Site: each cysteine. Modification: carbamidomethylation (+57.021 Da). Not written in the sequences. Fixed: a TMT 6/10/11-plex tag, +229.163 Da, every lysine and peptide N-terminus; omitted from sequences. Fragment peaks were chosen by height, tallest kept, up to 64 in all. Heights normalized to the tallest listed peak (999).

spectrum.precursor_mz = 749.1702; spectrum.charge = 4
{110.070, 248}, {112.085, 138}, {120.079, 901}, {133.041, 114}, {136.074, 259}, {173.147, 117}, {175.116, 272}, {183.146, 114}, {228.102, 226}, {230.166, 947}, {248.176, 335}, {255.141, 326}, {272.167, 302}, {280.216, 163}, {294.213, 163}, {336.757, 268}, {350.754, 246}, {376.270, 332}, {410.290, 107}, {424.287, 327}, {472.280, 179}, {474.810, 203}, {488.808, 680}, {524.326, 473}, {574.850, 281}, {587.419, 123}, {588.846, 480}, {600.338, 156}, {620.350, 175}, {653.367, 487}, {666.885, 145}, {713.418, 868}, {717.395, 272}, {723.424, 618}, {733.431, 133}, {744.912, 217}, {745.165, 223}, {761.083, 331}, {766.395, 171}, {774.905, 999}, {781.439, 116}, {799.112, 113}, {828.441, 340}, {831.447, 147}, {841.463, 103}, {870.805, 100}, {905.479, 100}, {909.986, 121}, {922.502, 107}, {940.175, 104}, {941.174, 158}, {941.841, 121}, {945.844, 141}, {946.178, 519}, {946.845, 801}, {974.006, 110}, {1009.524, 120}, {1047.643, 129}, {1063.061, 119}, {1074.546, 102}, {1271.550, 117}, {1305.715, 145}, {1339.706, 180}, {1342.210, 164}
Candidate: KLFEAEEQDLFKDIQSLPR
Estimated confidence: 0.99
Bonds covered: 16 of 18; Source protein: EH domain-containing protein 1 (Ehd1, Q9WVK4); Organism: Mus musculus
Ion assignments: immonium R-NH3 at 112.085 | immonium F at 120.079 | y1 at 175.116 | intact tag at 230.166 | y2-NH3 at 255.141 | y2 at 272.167 | b1^2 at 294.213 | b2^2 at 350.754 | b3^2 at 424.287 | y4 at 472.280 | b4^2 at 488.808 | b5^2 at 524.326 | b1 at 587.419 | b6^2 at 588.846 | y5 at 600.338 | int. FKD at 620.350 | b7^2 at 653.367 | y9^2 at 666.885 | y6 at 713.418 | b8^2 at 717.395 | y10^2 at 723.424 | int. DLFK at 733.431 | precursor-NH3^4 at 744.912 | precursor-NH3^4+i at 745.165 | b13^3 at 761.083 | b9-NH3^2 at 766.395 | b9^2 at 774.905 | y7 at 828.441 | b10^2 at 831.447 | b15^3 at 841.463 | y14^2 at 974.006 | y15^2 at 1009.524 | b5 at 1047.643 | b7 at 1305.715

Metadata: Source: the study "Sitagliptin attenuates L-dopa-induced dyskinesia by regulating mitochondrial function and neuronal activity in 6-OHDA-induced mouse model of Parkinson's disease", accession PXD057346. Sample origin: Mus musculus. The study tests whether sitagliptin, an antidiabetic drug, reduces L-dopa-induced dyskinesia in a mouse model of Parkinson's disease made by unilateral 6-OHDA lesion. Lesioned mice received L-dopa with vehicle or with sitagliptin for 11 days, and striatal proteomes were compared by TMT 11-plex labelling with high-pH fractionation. Sample details: run type: fraction series; material: striatum; mixed conditions: vehicle + L-dopa and sitagliptin + L-dopa; fraction: fraction 07. The protease used was trypsin. The instrument was Orbitrap Exploris 240, and the fragmentation method was HCD.